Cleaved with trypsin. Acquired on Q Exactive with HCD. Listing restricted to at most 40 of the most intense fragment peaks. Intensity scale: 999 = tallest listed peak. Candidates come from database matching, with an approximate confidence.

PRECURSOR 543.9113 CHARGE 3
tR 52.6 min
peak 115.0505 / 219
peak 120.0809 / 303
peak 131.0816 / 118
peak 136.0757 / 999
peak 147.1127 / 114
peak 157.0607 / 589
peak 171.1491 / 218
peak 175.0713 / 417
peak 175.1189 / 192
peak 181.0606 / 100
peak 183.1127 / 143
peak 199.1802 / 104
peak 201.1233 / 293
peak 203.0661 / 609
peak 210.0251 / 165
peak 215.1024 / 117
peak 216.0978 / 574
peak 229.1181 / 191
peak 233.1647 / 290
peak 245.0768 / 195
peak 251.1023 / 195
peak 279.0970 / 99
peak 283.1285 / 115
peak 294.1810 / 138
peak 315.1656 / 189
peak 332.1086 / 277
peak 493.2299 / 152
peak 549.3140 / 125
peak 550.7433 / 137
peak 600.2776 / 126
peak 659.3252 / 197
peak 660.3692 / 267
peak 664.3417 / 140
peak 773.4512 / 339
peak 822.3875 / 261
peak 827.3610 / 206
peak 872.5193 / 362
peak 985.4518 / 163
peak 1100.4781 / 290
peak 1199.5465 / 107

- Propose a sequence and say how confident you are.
  SDEVVDYYNNHFK
Probability: 0.99

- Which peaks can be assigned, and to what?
  - 147.1127: y1
- 294.1810: y2
- 659.3252: y5
- 822.3875: y6
- 985.4518: y7
- 493.2299: y7 2+
- 1100.4781: y8
- 550.7433: y8 2+
- 1199.5465: y9
- 600.2776: y9 2+
- 203.0661: b2
- 332.1086: b3
- 175.0713: a2
- 201.1233: int. EV-CO
- 215.1024: int. VD
- 229.1181: int. EV
- 245.0768: int. DE
- 251.1023: int. DY-CO
- 279.0970: int. DY
- 120.0809: F immonium
- 136.0757: Y immonium